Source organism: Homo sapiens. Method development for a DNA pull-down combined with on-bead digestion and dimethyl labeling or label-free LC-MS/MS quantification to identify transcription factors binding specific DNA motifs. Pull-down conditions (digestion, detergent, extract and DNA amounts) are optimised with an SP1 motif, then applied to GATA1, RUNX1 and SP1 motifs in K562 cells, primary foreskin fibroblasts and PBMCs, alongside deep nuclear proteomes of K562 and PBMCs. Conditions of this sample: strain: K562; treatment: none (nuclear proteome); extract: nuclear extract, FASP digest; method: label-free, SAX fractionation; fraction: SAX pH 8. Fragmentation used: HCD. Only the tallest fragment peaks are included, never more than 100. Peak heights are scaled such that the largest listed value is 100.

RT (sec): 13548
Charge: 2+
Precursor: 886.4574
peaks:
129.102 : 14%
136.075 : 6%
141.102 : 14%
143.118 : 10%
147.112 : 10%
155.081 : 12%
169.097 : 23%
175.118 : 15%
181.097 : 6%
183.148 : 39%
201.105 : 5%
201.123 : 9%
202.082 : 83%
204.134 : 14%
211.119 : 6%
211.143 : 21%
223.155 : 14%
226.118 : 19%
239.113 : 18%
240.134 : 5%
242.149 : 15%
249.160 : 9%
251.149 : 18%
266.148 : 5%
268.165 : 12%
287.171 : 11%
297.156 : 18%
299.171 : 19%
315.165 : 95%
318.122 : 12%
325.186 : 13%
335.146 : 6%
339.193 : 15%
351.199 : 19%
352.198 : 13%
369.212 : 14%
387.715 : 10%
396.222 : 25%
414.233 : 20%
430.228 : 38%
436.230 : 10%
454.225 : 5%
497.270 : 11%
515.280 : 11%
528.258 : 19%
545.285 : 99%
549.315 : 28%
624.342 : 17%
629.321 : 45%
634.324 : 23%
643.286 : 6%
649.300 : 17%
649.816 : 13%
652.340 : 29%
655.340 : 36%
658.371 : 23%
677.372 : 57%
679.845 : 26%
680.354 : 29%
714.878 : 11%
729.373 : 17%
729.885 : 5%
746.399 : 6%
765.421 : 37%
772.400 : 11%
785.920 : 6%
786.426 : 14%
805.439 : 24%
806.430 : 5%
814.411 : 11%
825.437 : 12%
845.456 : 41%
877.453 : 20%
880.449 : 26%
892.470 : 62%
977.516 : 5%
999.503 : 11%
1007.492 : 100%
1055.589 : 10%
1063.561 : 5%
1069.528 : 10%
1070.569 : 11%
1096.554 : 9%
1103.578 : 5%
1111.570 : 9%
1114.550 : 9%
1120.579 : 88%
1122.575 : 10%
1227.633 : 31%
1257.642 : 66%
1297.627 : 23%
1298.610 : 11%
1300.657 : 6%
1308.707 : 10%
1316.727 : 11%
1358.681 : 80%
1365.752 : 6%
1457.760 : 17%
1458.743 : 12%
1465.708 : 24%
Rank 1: SNLVTHLDSFLPIC[Carbamidomethyl]R
Confidence in the match: 99%
Runners-up: none close
PTMs: carbamidomethylation on C14
Molecular formula: C78H126N22O23S
Calculated mass: 1770.9087 Da
Explained intensity: 62%
Cleavages seen: 12 of 14
Source protein: Kinetochore protein Nuf2 (NUF2, Q9BZD4)
Organism: Homo sapiens
Measured neutral mass: 1770.900 Da
Residues the ladder does not order: S1-N2, P12-I13
Peak annotations:
ion	m/z
y1	175.118
int(LP-28)	183.148
int(VT)	201.123
b2	202.082
int(TH-28)	211.119
int(LP)	211.143
int(HL-28)	223.155
int(TH)	239.113
int(HL)	251.149
a3	287.171
b3-18	297.156
b3	315.165
y2-17	318.122
y2	335.146
int(THL)	352.198
b4-18	396.222
b4	414.233
b5-18	497.270
b5	515.280
y4-17	528.258
y4	545.285
a6	624.342
y10^2	629.321
b6-18	634.324
b6	652.340
y5	658.371
y11^2	679.845
y12^2	729.373
b7	765.421
y13^2	785.920
y6	805.439
p-18^2	877.453
b8	880.449
y7	892.470
y8	1007.492
b10	1114.550
y9	1120.579
b11	1227.633
y10	1257.642
y11	1358.681
y12	1457.760